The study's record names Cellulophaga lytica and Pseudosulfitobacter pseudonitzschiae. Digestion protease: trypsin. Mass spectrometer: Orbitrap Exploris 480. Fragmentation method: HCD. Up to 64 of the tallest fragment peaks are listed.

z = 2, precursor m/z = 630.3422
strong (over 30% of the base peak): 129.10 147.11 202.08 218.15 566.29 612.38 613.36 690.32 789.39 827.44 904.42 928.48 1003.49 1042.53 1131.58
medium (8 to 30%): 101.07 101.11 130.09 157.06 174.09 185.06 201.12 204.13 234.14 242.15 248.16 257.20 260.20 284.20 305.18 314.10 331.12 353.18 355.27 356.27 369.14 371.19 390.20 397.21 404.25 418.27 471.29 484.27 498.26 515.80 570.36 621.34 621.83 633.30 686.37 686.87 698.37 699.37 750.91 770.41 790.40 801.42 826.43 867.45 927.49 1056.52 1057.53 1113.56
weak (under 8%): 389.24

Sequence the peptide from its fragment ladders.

Taking the precursor at m/z 630.3422 with its charge of 2+, we get a neutral mass of 1258.670 Da.

y series, C-terminal residue first, counted from water plus a proton (19.018):
y1 147.11: +128.09 = K
y2 218.15: +71.04 = A
y4 390.20: +172.05 = a gap (could be D + G, in either order)
y6 633.30: +243.10 = a gap (could be D + Q, or E + N, or G + W, in either order)
y7 690.32: +57.02 = G
y8 789.39: +99.07 = V
y9 904.42: +115.03 = D
y10 1003.49: +99.07 = V
y11 1131.58: +128.09 = K
What is left from the last y ion to MH+: 128.10 = K

We read the b series from the N-terminus, starting from a proton (1.007):
b2 257.20: +256.19 = possibly K + K
b3 356.27: +99.07 = V
b4 471.29: +115.02 = D
b5 570.36: +99.07 = V
b? 1042.53: +472.17 = a stretch of undetermined residues
b? 1113.56: +71.03 = A
From the last b ion to the whole peptide (MH+ - H2O): 128.11 = K

Result: KKVDVG[243.10 Da][172.05 Da]AK, incomplete where a mass is shown.

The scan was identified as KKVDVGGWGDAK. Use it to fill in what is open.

243.10 = GW (calculated 243.101)
172.05 = GD (calculated 172.048)
Its calculated mass is 1258.667 Da, and the precursor gives 1258.670.

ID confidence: very strong
Assigned peaks:
- 147.11: y1 +K
- 218.15: y2 +A
- 390.20: y4 +GD
- 633.30: y6 +GW
- 690.32: y7 +G
- 789.39: y8 +V
- 904.42: y9 +D
- 1003.49: y10 +V
- 1131.58: y11 +K
- 566.29: y11^2
- 257.20: b2 +KK
- 356.27: b3 +V
- 471.29: b4 +D
- 570.36: b5 +V
- 1042.53: b10
- 1113.56: b11 +A
- 129.10: y1-18
- 130.09: y1-17
- 201.12: y2-17
- 101.11: a1
- 621.34: precursor-18^2
- 621.83: precursor-17^2
Further peaks fit a co-eluting peptide: SNETGASLTYSK, 2+, precursor 629.30. Ions: b2 202.08, y2 234.14, b3 331.12, y3 397.21, y4 498.26, y6 698.37, y8 826.43, y10 1056.52